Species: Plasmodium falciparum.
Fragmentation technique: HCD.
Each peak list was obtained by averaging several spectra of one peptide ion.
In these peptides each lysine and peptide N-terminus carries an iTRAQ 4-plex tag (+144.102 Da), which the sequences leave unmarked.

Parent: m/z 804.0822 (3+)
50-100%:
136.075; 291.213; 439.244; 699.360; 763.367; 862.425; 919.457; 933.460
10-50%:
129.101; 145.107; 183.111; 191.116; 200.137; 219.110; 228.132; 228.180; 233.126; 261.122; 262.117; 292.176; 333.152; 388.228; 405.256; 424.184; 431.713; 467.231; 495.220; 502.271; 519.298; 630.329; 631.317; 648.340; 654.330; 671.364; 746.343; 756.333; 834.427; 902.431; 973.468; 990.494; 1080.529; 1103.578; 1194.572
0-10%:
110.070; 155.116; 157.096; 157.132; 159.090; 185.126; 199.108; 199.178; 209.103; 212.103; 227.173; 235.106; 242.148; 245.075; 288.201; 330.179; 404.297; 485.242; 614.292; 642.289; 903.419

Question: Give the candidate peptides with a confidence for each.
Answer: FFPYYAFNILAGVDENNK
P(correct): 0.99

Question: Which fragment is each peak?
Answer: 291.213 y1 | 405.256 y2 | 519.298 y3 | 648.340 y4 | 763.367 y5 | 919.457 y7 | 990.494 y8 | 1103.578 y9 | 292.176 b1 | 439.244 b2 | 699.360 b4 | 862.425 b5 | 933.460 b6 | 1080.529 b7 | 1194.572 b8 | 388.228 y2-NH3 | 502.271 y3-NH3 | 630.329 y4-H2O | 631.317 y4-NH3 | 746.343 y5-NH3 | 902.431 y7-NH3 | 973.468 y8-NH3 | 671.364 a4 | 834.427 a5 | 129.101 int(GV-CO) | 157.096 int(GV) | 157.132 int(LA-CO) | 185.126 int(LA) | 191.116 int(AF-CO) | 199.178 int(IL-CO) | 200.137 int(NI-CO) | 219.110 int(AF) | 227.173 int(IL) | 228.132 int(NI) | 233.126 int(PY-CO) | 235.106 int(YA) | 242.148 int(LAG) | 245.075 int(DE) | 261.122 int(PY) | 262.117 int(FN) | 333.152 int(AFN) | 424.184 int(PYY) | 495.220 int(PYYA) | 642.289 int(PYYAF) | 756.333 int(PYYAFN) | 136.075 imm(Y) | 145.107 whole tag | 903.419 y7-NH3 isotope